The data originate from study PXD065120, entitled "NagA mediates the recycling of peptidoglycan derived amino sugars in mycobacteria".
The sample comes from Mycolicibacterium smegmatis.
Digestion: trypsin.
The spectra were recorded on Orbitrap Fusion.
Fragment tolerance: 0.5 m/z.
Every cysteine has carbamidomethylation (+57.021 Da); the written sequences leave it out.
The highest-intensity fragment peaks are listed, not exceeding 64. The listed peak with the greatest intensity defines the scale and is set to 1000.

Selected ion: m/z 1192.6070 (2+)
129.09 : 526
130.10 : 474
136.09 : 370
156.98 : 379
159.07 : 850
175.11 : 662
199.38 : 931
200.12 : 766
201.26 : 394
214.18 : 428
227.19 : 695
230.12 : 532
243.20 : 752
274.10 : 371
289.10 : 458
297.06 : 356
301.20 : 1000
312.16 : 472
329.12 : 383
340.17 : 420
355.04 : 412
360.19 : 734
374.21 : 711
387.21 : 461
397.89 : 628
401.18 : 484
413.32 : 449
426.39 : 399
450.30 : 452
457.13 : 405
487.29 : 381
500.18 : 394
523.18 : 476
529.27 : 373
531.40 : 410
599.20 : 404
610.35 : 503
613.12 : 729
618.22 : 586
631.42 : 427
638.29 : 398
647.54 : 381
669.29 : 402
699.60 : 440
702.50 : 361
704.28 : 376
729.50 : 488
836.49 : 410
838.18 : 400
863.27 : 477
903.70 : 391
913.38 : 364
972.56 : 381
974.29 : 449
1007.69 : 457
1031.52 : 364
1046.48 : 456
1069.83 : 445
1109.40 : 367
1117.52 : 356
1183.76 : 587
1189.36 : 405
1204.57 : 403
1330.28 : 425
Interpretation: IIFIGSVSGM(ox)WGIGNQANYAAAK [0.90]
Mods: oxidation on M10
Elemental formula: C108H166N28O31S
Calculated mass: 2383.1995 Da
Precursor error: -0.0 ppm
Share of listed intensity explained: 25%
Backbone bonds with an ion: 9 of 22
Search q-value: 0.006
Source protein: 3-oxoacyl-[acyl-carrier-protein] reductase MabA (mabA, P71534)
Neutral mass: 2383.199 Da
Ion assignments: imm(W) (159.07); y2-H2O (200.12); y4 (360.19); b3 (374.21); b2 (227.19); p-H2O 2+ (1183.76); y1-H2O (129.09); y5 (523.18); y3 (289.10); y10 (1007.69); b6 (631.42); y8 (836.49); b4 (487.29); imm(Y) (136.09)